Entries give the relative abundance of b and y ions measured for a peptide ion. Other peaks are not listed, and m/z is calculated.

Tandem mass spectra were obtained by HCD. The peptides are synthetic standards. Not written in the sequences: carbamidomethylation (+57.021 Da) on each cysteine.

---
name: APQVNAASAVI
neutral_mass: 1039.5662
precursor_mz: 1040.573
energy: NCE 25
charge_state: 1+
ms2:
- [909.479, 100, "b(10)"]
- [581.304, 63, "b(6)"]
- [810.410, 63, "b(9)"]
- [652.341, 51, "b(7)"]
- [510.267, 44, "b(5)"]
- [739.373, 31, "b(8)"]
- [396.224, 23, "b(4)"]
- [297.156, 10, "b(3)"]
- [645.357, 5, "y(7)"]
- [969.536, 4, "y(10)"]
- [872.484, 3, "y(9)"]
- [169.097, 2, "b(2)"]
- [744.425, 2, "y(8)"]

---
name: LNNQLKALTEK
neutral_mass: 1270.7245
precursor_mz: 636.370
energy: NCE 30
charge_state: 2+
ms2:
- [561.324, 100, "y(5)"]
- [377.203, 69, "y(3)"]
- [579.828, 65, "y(10)^2"]
- [1044.605, 65, "y(9)"]
- [228.134, 55, "b(2)"]
- [147.113, 36, "y(1)"]
- [490.287, 31, "y(4)"]
- [522.806, 30, "y(9)^2"]
- [276.155, 23, "y(2)"]
- [1158.648, 14, "y(10)"]
- [711.415, 12, "b(6)"]
- [782.452, 11, "b(7)"]
- [563.317, 10, "b(10)^2"]
- [895.536, 8, "b(8)"]
- [996.584, 3, "b(9)"]
- [1125.626, 3, "b(10)"]

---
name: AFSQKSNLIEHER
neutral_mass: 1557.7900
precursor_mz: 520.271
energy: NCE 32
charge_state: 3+
ms2:
- [570.263, 100, "y(4)"]
- [670.849, 77, "y(11)^2"]
- [683.347, 46, "y(5)"]
- [441.220, 41, "y(3)"]
- [563.304, 38, "y(9)^2"]
- [997.506, 33, "y(8)"]
- [219.113, 24, "b(2)"]
- [763.373, 19, "b(7)"]
- [175.119, 18, "y(1)"]
- [876.457, 17, "b(8)"]
- [744.384, 13, "y(12)^2"]
- [910.474, 13, "y(7)"]
- [1125.601, 12, "y(9)"]
- [796.431, 11, "y(6)"]
- [304.162, 10, "y(2)"]
- [221.114, 7, "y(3)^2"]
- [342.177, 7, "y(5)^2"]
- [499.257, 7, "y(8)^2"]
- [627.333, 6, "y(10)^2"]
- [285.635, 4, "y(4)^2"]
- [306.145, 3, "b(3)"]
- [438.732, 3, "b(8)^2"]
- [649.330, 3, "b(6)"]
- [398.719, 2, "y(6)^2"]
- [434.203, 2, "b(4)"]
- [455.741, 2, "y(7)^2"]
- [562.298, 2, "b(5)"]

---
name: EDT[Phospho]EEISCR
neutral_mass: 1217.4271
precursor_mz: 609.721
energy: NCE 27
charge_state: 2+
ms2:
- [422.182, 100, "y(3)"]
- [535.266, 59, "y(4)"]
- [664.308, 47, "y(5)"]
- [793.351, 16, "y(6)"]
- [335.150, 11, "y(2)"]
- [245.077, 8, "b(2)"]
- [175.119, 5, "y(1)"]
- [426.091, 4, "b(3)"]
- [684.176, 4, "b(5)"]
- [974.365, 4, "y(7)"]

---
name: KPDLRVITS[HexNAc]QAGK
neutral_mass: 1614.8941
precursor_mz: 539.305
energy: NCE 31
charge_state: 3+
ms2:
- [744.407, 100, "y(12)^2"]
- [204.134, 49, "y(2)"]
- [341.182, 45, "b(3)"]
- [275.171, 38, "y(3)"]
- [638.367, 34, "y(10)^2"]
- [147.113, 18, "y(1)"]
- [226.155, 18, "b(2)"]
- [695.880, 16, "y(11)^2"]
- [822.520, 10, "b(7)"]
- [403.230, 4, "y(4)"]
- [462.287, 2, "b(8)^2"]
- [610.367, 2, "b(5)"]
- [709.436, 2, "b(6)"]

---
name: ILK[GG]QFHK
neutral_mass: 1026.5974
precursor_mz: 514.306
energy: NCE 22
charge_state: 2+
ms2:
- [801.437, 100, "y(5)"]
- [457.764, 64, "y(6)^2"]
- [401.222, 47, "y(5)^2"]
- [881.499, 35, "b(6)"]
- [227.175, 30, "b(2)"]
- [559.299, 29, "y(4)"]
- [147.113, 23, "y(1)"]
- [284.172, 16, "y(2)"]
- [469.313, 13, "b(3)"]
- [744.440, 13, "b(5)"]
- [914.521, 13, "y(6)"]
- [431.240, 10, "y(3)"]
- [441.253, 6, "b(6)^2"]

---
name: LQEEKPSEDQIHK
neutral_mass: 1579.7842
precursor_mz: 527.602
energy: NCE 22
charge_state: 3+
ms2:
- [670.328, 100, "y(11)^2"]
- [242.150, 46, "b(2)"]
- [734.357, 16, "y(12)^2"]
- [605.807, 11, "y(10)^2"]
- [541.285, 5, "y(9)^2"]
- [147.113, 4, "y(1)"]
- [371.193, 4, "b(3)"]
- [477.238, 4, "y(8)^2"]
- [717.847, 4, "b(12)^2"]
- [953.469, 3, "y(8)"]
- [284.172, 2, "y(2)"]
- [320.674, 2, "y(5)^2"]
- [525.314, 2, "y(4)"]
- [640.341, 1, "y(5)"]

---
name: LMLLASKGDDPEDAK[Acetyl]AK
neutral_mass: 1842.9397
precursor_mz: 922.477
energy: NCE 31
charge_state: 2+
ms2:
- [800.415, 100, "y(7)"]
- [358.216, 60, "b(3)"]
- [245.132, 58, "b(2)"]
- [1087.490, 58, "y(10)"]
- [459.293, 31, "y(4)"]
- [1302.617, 29, "y(12)"]
- [1044.539, 20, "b(10)"]
- [1373.654, 20, "y(13)"]
- [1215.585, 18, "y(11)"]
- [915.442, 15, "y(8)"]
- [218.150, 14, "y(2)"]
- [388.255, 13, "y(3)"]
- [1030.469, 13, "y(9)"]
- [471.300, 7, "b(4)"]
- [687.331, 7, "y(13)^2"]
- [743.873, 7, "y(14)^2"]
- [542.337, 6, "b(5)"]
- [574.320, 6, "y(5)"]
- [1486.738, 6, "y(14)"]
- [147.113, 5, "y(1)"]
- [929.512, 5, "b(9)"]